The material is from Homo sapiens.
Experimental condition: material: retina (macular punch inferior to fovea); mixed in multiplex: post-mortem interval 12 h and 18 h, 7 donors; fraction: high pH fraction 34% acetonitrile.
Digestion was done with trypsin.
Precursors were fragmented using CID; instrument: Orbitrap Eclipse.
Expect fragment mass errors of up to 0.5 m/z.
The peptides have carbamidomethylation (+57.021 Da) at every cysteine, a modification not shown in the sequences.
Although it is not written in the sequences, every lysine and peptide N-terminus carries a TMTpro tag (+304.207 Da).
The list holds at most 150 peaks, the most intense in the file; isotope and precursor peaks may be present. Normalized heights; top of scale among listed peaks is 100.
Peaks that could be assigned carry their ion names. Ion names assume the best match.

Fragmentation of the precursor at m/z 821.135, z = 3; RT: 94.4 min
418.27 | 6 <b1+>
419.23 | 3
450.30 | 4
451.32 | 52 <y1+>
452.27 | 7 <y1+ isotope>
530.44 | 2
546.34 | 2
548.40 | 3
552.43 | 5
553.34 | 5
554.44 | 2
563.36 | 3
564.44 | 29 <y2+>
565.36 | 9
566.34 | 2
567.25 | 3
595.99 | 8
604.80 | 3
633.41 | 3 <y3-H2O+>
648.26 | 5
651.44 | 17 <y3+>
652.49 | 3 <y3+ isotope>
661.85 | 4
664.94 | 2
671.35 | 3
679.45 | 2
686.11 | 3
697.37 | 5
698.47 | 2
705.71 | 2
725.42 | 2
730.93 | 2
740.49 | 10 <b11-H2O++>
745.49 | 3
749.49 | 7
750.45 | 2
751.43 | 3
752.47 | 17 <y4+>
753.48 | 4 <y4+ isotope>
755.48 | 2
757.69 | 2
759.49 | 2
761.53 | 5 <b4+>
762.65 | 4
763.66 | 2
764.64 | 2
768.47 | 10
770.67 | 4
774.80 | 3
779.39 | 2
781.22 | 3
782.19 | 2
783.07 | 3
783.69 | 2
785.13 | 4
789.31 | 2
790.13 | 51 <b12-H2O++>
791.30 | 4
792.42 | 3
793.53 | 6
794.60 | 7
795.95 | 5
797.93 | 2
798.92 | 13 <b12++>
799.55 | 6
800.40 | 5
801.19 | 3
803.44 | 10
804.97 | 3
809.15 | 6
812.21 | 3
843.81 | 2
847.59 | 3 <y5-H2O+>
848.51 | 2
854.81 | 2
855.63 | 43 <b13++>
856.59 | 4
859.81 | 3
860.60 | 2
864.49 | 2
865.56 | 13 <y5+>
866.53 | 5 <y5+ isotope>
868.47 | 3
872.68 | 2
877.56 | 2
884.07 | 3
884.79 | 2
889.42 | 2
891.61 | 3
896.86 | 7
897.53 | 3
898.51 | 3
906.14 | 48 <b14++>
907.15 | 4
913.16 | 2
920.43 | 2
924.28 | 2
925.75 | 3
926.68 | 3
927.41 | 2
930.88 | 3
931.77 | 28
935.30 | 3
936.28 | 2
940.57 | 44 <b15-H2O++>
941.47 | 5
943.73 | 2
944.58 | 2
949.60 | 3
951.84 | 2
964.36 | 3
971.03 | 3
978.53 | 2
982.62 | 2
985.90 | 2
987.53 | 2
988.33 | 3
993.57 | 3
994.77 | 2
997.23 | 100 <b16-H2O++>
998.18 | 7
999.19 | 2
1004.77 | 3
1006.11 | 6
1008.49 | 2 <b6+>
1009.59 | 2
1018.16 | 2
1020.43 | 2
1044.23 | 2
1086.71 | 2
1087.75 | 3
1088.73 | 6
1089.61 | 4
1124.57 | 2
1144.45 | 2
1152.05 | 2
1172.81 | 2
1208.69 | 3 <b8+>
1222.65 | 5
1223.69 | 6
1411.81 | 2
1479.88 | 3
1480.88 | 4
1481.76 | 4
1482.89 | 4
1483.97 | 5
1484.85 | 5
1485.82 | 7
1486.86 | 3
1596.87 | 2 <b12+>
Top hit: IFPVCSSLSDSVITSLK - 99%
Calculated mass: 2460.3795 Da | Explained intensity: 51% | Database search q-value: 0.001 | Observed mass: 2460.383 Da | Order taken from the database: F2-V4, C5-S6, S7-L8, S9-V12